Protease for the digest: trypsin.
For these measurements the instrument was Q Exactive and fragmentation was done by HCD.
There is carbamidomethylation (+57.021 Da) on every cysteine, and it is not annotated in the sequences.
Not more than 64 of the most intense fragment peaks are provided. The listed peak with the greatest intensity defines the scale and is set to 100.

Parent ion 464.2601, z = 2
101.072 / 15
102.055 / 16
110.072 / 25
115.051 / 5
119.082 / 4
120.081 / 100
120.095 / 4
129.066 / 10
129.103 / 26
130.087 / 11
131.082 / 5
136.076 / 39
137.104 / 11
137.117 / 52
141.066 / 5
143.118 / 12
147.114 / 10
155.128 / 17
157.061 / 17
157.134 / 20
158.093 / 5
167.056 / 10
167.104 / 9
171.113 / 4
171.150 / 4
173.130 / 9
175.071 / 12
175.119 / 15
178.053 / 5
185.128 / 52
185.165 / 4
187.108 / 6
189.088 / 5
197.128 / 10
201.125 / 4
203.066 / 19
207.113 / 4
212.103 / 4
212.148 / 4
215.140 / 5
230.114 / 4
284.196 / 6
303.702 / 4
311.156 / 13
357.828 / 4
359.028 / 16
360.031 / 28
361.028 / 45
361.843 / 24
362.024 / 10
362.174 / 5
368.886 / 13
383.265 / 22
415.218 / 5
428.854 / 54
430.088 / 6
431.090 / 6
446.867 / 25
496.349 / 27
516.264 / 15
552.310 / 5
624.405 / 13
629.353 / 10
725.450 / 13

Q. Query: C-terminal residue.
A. Arginine (R).

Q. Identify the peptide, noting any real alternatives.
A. SDTQLVVR(+10.01)
P(correct): 99%
Could also be: none

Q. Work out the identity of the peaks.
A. Q immonium (101.07) | a2 (175.07) | y1 (185.13) | b2 (203.07) | y2 (284.20) | y3 (383.27) | y4 (496.35) | y5 (624.41) | y6 (725.45)

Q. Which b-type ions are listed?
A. b2.

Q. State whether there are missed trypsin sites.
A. It has none.